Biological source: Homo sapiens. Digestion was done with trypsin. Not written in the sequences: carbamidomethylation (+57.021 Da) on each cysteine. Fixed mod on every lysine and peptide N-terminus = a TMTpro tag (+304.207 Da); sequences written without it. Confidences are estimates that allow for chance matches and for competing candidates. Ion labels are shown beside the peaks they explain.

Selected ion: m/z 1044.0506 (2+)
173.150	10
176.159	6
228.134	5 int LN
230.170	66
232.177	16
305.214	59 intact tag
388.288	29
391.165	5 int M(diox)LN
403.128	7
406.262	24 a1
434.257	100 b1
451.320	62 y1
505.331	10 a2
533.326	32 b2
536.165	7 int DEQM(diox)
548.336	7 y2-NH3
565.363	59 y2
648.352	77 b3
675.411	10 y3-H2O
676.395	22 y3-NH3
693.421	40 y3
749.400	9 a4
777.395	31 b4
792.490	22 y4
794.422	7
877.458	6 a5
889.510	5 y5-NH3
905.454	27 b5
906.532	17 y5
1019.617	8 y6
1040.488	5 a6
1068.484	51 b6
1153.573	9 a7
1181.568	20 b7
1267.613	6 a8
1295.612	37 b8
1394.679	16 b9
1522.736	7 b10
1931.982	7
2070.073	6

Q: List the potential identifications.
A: EVDEQM(diox)LNVQNK
Est. probability: 0.90

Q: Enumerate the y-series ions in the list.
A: y1, y2, y3, y4, y5 and y6.

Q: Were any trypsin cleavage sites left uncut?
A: None.

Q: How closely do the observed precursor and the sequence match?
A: m/z (calc) = 1044.0504; error = +0.2 ppm.

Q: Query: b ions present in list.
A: b1, b2, b3, b4, b5, b6, b7, b8, b9 and b10.